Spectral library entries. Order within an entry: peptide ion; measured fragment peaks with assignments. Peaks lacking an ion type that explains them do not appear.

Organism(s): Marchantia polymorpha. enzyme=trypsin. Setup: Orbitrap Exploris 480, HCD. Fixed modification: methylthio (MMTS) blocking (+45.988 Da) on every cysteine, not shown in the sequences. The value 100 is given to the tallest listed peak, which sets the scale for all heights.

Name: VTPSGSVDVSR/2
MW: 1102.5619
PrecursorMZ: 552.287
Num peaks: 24
145.060 3 int. SG
157.097 22 int. PS-28
173.128 35 a2
175.119 9 y1
185.092 19 int. PS
201.123 18 b2
224.102 3 int. PSG-18
242.113 4 int. PSG
262.151 4 y2
329.145 4 int. PSGS
361.219 16 y3
443.224 5 y9-18^2+
452.229 64 y9^2+
476.245 11 y4
502.751 4 y10^2+
543.238 4 int. PSGSVD
575.312 8 y5
662.345 10 y6
719.367 54 y7
788.388 5 y8-18
806.398 100 y8
885.442 4 y9-18
886.427 3 y9-17
903.451 70 y9
Confidence: confident, 99%

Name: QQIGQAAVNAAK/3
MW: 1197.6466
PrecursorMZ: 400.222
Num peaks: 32
129.102 100 y1-18
130.086 44 y1-17
143.117 33 int. IG-28
147.113 75 y1
158.092 16 int. GQ-28
171.112 27 int. IG
186.087 50 int. GQ
214.118 33 int. VN
218.150 52 y2
239.113 29 b2-18
240.098 27 b2-17
242.150 16 int. QI
257.125 58 b2
285.156 43 int. AVN
289.187 38 y3
299.171 32 int. QIG
352.198 12 b3-18
353.182 44 b3-17
356.191 13 int. AAVN
370.207 21 b3
386.202 28 y4-17
403.229 80 y4
409.219 32 b4-18
410.202 29 b4-17
427.230 33 b4
502.298 74 y5
537.276 18 b5-18
555.286 23 b5
573.334 57 y6
608.312 12 b6-18
609.302 13 b6-17
626.322 15 b6
Confidence: confident, 99%

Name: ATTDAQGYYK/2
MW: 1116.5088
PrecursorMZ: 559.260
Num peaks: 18
129.102 63 y1-18
130.086 42 y1-17
136.075 91 immonium Y
145.097 100 a2
147.112 78 y1
155.081 33 b2-18
173.092 62 b2
256.129 16 b3-18
288.118 13 int. TDA
310.175 56 y2
372.151 10 int. DAQG
473.238 12 y3
530.259 57 y4
641.291 18 y5-17
658.318 25 y5
729.354 68 y6
844.379 64 y7
945.429 81 y8
Confidence: confident, 99%

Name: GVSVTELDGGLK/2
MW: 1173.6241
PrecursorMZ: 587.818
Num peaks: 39
129.102 94 a2
130.086 4 y1-17
147.113 9 y1
157.097 37 b2
159.113 43 int. VS-28
169.097 2 int. VS-18
171.112 2 int. GL
173.128 2 int. VT-28
187.108 13 int. VS
201.123 4 int. VT
203.102 3 int. TE-28
213.087 2 int. TE-18
226.118 32 b3-18
230.076 2 int. DGG
231.097 7 int. TE
244.129 22 b3
260.196 4 y2
270.145 3 int. SVT-18
288.155 4 int. SVT
317.218 5 y3
325.187 8 b4-18
343.160 4 int. LDGG
374.239 29 y4
416.724 2 y8^2+
417.196 1 int. SVTE
459.207 2 int. TELD
489.266 17 y5
500.769 4 y10-18^2+
578.817 2 prec-18^2+
584.338 1 y6-18
602.350 25 y6
713.383 5 y7-18
731.392 23 y7
814.428 5 y8-18
832.440 100 y8
913.495 1 y9-18
931.508 18 y9
1000.527 6 y10-18
1018.540 41 y10
Confidence: confident, 99%